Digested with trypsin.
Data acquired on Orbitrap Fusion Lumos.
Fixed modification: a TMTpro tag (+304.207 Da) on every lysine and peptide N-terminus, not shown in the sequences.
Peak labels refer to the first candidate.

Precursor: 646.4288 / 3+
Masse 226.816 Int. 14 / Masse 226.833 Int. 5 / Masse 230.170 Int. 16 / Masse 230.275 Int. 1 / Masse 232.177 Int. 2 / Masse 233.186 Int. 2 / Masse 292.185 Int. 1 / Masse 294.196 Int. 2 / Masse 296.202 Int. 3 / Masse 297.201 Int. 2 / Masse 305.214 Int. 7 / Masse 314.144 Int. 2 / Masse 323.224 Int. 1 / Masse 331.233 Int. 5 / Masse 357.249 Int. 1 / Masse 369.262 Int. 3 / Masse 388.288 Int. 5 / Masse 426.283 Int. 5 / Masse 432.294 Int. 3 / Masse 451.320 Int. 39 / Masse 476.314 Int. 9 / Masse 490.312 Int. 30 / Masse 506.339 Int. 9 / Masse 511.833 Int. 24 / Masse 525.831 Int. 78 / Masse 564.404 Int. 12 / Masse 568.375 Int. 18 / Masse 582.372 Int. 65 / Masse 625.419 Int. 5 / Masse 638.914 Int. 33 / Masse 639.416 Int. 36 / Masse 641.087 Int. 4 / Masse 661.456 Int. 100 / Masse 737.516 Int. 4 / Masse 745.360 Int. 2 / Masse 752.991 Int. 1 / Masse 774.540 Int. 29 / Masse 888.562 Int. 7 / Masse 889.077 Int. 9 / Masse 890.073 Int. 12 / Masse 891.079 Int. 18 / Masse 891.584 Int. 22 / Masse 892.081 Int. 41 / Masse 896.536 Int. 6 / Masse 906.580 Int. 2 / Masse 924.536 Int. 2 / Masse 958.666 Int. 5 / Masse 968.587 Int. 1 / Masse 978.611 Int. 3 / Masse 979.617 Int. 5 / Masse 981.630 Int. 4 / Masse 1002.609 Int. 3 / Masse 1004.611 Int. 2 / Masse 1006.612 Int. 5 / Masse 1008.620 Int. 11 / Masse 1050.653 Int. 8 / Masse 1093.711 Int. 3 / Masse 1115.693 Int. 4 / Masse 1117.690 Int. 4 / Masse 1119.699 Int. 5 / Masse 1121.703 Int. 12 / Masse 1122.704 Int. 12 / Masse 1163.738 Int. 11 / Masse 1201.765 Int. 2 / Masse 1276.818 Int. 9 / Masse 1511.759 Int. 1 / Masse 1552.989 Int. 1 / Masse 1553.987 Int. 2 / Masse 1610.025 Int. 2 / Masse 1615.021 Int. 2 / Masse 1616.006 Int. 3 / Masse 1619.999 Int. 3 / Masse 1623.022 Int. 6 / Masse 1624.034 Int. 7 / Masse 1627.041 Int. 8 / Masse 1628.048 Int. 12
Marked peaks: y3 = 661.46, b4^2 = 525.83, b5^2 = 582.37, y1 = 451.32, b6^2 13C = 639.42, b6^2 = 638.91, b3^2 = 490.31, y4 = 774.54, y2 = 564.40, b5 = 1163.74, b6 = 1276.82, b4 = 1050.65, intact tag = 305.21, y3^2 = 331.23, y6 = 958.67, b2^2 = 426.28, b3 = 979.62, b1 = 737.52, b1^2 = 369.26, int(NQA) = 314.14
Sequences that fit:
#1 KNQAILPLK [99%]
PTMs: only the fixed ones
Elemental formula: C71[13C]21H160N16[15N]6O21
Mass error: -0.5 ppm
Cleavages seen: 8 of 8
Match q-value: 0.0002
Observed mass: 1936.265 Da
Residues whose order the peaks leave open: none